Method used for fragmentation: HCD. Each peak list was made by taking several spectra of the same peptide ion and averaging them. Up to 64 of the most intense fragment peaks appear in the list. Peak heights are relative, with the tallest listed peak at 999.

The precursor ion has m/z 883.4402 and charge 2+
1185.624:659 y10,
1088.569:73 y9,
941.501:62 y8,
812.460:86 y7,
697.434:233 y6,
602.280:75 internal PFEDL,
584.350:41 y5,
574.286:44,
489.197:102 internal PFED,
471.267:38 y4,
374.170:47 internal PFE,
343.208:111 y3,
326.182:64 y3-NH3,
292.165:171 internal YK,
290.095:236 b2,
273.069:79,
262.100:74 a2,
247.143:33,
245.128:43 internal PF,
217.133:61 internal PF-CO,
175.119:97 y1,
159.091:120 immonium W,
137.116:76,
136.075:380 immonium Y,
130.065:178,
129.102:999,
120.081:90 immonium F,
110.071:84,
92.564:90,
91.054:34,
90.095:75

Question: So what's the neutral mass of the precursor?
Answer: Subtract 1.00728 from the m/z and multiply the result by 2: 1764.866 Da.

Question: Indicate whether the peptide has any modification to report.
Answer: No reportable modification.

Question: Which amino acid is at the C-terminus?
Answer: Arginine [R].

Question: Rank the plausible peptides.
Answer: WCYKPFEDLIQPAR (0.99)